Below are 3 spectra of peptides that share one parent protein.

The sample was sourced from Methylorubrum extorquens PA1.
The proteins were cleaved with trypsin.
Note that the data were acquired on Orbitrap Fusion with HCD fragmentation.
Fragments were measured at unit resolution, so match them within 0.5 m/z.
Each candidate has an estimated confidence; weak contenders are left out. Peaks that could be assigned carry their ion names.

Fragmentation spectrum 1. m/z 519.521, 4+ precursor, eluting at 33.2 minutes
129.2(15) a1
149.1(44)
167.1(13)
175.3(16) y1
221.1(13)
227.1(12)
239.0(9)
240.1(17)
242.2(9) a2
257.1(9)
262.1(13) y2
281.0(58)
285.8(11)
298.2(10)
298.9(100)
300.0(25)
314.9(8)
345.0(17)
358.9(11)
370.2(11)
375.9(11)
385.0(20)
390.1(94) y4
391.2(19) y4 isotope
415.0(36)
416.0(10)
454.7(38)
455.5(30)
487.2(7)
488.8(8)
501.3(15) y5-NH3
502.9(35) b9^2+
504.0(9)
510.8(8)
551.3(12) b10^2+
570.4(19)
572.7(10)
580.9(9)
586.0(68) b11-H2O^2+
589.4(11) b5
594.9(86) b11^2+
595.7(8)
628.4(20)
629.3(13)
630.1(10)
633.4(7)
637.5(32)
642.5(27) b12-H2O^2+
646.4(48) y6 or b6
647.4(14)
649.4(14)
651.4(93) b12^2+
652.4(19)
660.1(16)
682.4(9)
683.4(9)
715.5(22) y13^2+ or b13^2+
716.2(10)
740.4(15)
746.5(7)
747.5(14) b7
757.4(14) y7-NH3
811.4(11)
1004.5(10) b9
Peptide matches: {"RIDFGGTKEPSIQQQGASR": 0.99}

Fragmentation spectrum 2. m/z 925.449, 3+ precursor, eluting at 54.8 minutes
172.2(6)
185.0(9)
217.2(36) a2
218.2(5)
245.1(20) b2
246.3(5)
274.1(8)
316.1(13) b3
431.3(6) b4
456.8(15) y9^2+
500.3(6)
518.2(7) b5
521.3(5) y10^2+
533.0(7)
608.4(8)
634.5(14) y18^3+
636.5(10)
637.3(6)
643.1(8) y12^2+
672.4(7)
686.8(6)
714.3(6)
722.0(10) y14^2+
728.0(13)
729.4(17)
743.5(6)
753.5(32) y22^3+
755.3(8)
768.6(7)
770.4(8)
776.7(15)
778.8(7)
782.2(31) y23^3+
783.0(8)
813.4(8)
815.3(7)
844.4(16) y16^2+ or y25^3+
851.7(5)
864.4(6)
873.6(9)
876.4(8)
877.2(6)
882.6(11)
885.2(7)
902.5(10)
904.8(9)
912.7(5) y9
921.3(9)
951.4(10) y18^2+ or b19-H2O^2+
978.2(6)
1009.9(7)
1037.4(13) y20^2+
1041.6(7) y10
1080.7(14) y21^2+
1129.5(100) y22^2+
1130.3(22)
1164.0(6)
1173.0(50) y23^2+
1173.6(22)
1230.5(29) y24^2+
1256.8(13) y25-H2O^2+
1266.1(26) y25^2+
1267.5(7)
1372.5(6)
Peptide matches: {"MLADSPSGDVDMLASKDEGGAKVPVER": 0.99}

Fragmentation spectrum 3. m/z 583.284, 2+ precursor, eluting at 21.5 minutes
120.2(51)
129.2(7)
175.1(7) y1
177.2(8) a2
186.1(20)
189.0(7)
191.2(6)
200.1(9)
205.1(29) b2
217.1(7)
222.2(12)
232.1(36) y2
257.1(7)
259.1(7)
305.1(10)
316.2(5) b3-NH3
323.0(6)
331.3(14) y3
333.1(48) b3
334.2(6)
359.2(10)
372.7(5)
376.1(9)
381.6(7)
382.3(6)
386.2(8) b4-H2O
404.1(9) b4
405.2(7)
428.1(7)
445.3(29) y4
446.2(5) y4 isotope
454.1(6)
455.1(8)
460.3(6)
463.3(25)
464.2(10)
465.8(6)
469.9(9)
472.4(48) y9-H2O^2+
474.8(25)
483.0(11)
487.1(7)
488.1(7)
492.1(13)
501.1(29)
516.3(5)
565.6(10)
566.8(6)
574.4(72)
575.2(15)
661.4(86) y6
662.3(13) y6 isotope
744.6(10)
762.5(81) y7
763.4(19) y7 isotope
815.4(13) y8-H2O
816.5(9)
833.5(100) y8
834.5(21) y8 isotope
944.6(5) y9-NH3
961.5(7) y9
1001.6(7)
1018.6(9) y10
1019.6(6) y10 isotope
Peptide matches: {"FGQATSENVGR": 0.99}

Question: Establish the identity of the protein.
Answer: Protein translocase subunit SecD (secD, A0A1S1P3C0).

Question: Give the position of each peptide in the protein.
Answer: RIDFGGTKEPSIQQQGASR (180-198), MLADSPSGDVDMLASKDEGGAKVPVER (226-252), FGQATSENVGR (289-299).

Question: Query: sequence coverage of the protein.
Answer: The coverage comes to 57 of 532 residues, or 11%.